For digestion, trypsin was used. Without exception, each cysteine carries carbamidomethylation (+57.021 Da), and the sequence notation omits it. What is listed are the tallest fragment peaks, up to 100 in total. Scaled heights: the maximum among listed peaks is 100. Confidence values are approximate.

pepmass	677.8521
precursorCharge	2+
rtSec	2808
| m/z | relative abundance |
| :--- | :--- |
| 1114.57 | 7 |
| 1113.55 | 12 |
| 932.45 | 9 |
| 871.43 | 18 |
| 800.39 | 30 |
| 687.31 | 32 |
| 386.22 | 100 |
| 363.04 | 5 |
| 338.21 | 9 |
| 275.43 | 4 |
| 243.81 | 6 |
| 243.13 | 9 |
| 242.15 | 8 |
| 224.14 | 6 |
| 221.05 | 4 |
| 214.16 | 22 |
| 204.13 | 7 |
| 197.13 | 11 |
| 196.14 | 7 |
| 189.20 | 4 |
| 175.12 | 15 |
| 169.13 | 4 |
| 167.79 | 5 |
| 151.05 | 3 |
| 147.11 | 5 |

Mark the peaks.
175.12 y1+ +R
386.22 y3+ +PN
687.31 y6+ +GED
800.39 y7+ +I
871.43 y8+ +A
1113.55 y10+ +LE
242.15 b2+ +QI
224.14 b2-H2O+
338.21 b3-NH3+
214.16 a2+
243.13 internal LE

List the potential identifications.
#1 QILEAIGEDPNR	99%